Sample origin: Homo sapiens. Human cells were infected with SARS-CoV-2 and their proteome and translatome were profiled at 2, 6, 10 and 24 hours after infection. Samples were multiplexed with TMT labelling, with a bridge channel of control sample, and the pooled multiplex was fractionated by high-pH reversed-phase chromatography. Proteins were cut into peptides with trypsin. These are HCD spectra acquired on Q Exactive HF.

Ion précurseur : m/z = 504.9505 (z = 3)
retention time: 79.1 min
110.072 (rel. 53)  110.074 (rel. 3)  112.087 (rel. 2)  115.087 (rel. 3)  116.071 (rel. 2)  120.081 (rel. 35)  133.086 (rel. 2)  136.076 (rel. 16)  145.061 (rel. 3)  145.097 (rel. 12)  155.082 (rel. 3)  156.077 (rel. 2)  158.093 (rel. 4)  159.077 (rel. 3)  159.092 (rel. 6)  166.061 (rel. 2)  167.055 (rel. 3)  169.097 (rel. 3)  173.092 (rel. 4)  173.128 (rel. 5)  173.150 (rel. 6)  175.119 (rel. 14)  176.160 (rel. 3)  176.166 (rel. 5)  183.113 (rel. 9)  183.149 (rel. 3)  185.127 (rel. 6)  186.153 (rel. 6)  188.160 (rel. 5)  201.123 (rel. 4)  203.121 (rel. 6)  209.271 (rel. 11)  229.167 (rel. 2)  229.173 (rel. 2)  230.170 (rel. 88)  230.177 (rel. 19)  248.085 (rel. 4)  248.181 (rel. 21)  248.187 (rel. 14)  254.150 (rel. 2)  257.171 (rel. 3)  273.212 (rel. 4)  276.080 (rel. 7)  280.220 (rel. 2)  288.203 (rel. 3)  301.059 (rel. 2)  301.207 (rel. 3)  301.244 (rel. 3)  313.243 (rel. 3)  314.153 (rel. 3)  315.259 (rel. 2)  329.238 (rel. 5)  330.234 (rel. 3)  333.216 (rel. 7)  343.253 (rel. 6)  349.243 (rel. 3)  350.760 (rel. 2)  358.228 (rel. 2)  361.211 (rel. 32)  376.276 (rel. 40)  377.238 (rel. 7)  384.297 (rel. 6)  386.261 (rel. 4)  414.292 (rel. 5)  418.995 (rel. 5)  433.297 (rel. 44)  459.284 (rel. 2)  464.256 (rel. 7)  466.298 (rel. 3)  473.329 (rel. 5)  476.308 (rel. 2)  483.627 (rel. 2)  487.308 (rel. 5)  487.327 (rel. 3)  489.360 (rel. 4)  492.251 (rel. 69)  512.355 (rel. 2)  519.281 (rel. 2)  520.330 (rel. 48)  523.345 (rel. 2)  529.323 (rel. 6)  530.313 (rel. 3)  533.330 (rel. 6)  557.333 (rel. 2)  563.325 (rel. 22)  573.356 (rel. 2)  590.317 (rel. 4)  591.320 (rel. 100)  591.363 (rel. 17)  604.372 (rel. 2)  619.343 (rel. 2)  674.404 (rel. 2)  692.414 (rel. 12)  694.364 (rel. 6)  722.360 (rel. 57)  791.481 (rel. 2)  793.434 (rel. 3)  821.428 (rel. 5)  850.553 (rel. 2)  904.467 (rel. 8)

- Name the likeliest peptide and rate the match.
  [TMT6plex]-MMVMVTASGK[TMT6plex] - firm

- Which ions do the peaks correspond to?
  145.061 internal SG | 145.097 internal TA-CO | 155.082 internal TA-H2O | 159.077 internal AS | 173.092 internal TA | 173.128 internal VT-CO | 183.113 internal VT-H2O | 201.123 internal VT | 230.170 cleaved tag | 333.216 a1 | 361.211 b1 | 376.276 y1 | 433.297 y2 | 464.256 a2 | 492.251 b2 | 520.330 y3 | 563.325 a3 | 573.356 y4-H2O | 591.320 b3 | 591.363 y4 | 674.404 y5-H2O | 692.414 y5 | 694.364 a4 | 722.360 b4 | 791.481 y6 | 793.434 a5 | 821.428 b5 | 904.467 b6-H2O

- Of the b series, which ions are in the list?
  b1, b2, b3, b4 and b5.

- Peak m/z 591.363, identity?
  The peak at m/z 591.363 belongs to y4, i.e. the last 4 residues (ASGK), charge 1+.